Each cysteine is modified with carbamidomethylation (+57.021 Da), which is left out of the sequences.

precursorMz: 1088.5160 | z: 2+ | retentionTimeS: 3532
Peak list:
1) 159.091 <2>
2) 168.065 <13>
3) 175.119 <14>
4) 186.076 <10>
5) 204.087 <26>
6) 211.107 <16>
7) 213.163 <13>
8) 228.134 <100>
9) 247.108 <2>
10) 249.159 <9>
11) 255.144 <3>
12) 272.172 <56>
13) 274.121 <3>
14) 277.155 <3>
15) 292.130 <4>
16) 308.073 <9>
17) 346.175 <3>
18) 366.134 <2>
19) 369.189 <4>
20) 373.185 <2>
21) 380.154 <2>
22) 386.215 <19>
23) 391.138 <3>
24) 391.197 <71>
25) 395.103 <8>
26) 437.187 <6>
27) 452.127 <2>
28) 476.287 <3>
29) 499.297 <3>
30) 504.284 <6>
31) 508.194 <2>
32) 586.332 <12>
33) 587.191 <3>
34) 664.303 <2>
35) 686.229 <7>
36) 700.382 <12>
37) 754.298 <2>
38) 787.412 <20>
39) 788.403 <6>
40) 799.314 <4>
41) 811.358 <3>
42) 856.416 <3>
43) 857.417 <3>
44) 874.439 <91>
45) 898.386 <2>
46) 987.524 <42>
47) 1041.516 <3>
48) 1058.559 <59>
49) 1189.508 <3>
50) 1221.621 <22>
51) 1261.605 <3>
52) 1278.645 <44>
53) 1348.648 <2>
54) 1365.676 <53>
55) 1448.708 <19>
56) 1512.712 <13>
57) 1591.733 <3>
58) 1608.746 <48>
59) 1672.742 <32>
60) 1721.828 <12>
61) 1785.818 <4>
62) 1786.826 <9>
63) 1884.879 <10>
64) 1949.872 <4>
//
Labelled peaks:
175.119,y1 +R
272.172,y2 +P
386.215,y3 +N
499.297,y4 +L
586.332,y5 +S
700.382,y6 +N
787.412,y7 +S
874.439,y8 +S
987.524,y9 +I
1058.559,y10 +A
1221.621,y11 +Y
1278.645,y12 +G
1365.676,y13 +S
1512.712,y14 +M[Oxidation]
1672.742,y15 +C
1785.818,y16 +I
228.134,b2 +VQ
391.197,b3 +Y
504.284,b4 +I
898.386,b7 +CM[Oxidation]S
1189.508,b10 +GYA
255.144,y2-NH3
369.189,y3-NH3
857.417,y8-NH3
1261.605,y12-NH3
1348.648,y13-NH3
1448.708,y14-CH4SO
1608.746,y15-CH4SO
1721.828,y16-CH4SO
211.107,b2-NH3
373.185,b3-H2O
476.287,a4
249.159,internal YI-CO
274.121,internal IC
277.155,internal YI
292.130,internal QY
308.073,internal CM[Oxidation]
395.103,internal CM[Oxidation]S
437.187,internal YIC
452.127,internal CM[Oxidation]SG
Proposed sequence: VQYICM[Oxidation]SGYAISSNSLNPR
Confidence in the match: 99%
Modified residues: oxidation on M6
Formula: C92H146N26O31S2
Monoisotopic mass: 2175.0089 Da
Mass error: +3.9 ppm
Explained intensity: 86%
Bonds covered: 17 of 18
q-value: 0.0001
Organism: Dreissena polymorpha
Order taken from the database: V1-Q2

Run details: Species sampled: Dreissena polymorpha. The enzyme used for digestion was trypsin. Spectrometer: Q Exactive HF.